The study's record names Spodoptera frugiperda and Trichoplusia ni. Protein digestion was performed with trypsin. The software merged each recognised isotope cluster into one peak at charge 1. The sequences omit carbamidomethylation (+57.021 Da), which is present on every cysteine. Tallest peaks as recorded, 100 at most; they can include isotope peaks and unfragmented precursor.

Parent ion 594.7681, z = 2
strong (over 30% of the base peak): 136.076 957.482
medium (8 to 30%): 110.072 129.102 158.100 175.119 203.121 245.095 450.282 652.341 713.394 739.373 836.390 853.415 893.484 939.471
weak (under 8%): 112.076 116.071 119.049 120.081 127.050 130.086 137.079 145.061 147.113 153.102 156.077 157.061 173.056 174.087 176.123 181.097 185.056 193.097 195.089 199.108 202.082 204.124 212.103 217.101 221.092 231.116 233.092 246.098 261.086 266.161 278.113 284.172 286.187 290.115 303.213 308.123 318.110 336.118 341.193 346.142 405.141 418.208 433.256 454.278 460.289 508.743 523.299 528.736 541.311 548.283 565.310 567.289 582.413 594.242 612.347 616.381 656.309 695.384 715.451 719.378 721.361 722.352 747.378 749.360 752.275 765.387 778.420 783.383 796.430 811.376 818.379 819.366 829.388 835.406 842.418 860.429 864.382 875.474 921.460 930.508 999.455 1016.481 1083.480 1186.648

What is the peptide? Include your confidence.
N[+0.9840]GYNSSDFKR
Conf.: near certain, 98%

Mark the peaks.
175.12 (y1), 303.21 (y2), 450.28 (y3), 565.31 (y4), 652.34 (y5), 739.37 (y6), 853.42 (y7), 1016.48 (y8), 508.74 (y8++), 173.06 (b2), 336.12 (b3), 286.19 (y2-NH3), 433.26 (y3-NH3), 548.28 (y4-NH3), 721.36 (y6-H2O), 722.35 (y6-NH3), 835.41 (y7-H2O), 836.39 (y7-NH3), 418.21 (y7-H2O++), 999.46 (y8-NH3), 528.74 (y9-NH3++), 318.11 (b3-H2O), 145.06 (a2), 308.12 (a3), 174.09 (internal NS-CO), 193.10 (internal GY-CO), 202.08 (internal NS), 221.09 (internal GY), 278.11 (internal YN), 120.08 (imm F), 136.08 (imm Y), 137.08 (imm Y M+1), 176.12 (y1 M+1)